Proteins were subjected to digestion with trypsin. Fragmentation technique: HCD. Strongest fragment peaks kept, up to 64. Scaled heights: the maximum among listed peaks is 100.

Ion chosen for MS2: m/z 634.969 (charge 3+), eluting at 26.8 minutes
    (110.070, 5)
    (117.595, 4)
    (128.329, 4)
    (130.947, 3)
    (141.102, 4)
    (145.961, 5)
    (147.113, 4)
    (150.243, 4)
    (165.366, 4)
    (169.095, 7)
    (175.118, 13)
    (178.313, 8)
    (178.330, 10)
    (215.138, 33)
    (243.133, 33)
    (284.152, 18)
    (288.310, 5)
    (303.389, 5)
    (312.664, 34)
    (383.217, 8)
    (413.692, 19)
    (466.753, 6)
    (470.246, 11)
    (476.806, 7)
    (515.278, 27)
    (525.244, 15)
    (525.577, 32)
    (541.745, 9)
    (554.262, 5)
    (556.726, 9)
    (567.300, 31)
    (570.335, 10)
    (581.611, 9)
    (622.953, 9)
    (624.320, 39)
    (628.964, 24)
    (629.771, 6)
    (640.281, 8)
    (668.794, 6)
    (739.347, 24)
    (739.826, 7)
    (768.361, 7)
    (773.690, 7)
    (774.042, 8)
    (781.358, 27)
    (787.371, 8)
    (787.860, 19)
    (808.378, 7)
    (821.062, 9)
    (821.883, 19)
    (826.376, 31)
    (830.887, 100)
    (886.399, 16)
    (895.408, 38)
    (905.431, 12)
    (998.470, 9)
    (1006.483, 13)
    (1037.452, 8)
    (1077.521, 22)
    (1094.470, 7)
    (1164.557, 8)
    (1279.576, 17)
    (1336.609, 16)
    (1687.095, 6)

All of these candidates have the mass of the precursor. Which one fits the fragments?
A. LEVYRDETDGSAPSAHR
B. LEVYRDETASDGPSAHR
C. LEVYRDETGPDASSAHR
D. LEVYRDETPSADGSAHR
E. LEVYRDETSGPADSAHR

It is B, LEVYRDETASDGPSAHR. b and y ions matched: 14 for A, 22 for B, 10 for C, 10 for D and 10 for E.

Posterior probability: 99%
Labelled peaks:
* 110.070 = immonium H
* 175.118 = y(1)
* 215.138 = a(2)
* 243.133 = b(2)
* 284.152 = y(5)^2
* 312.664 = y(6)^2
* 383.217 = y(3)
* 413.692 = y(8)^2
* 470.246 = y(4)
* 554.262 = y(15)^3
* 567.300 = y(5)
* 624.320 = y(6)
* 628.964 = precursor-H2O^3
* 668.794 = b(12)^2
* 739.347 = y(7)
* 781.358 = y(14)^2
* 787.860 = b(15)-NH3^2
* 808.378 = y(8)-H2O
* 821.883 = y(15)-H2O^2
* 826.376 = y(8)
* 830.887 = y(15)^2
* 886.399 = y(16)-H2O^2
* 895.408 = y(16)^2
* 905.431 = b(7)
* 998.470 = y(10)
* 1006.483 = b(8)
* 1077.521 = b(9)
* 1164.557 = b(10)
* 1279.576 = b(11)
* 1336.609 = b(12)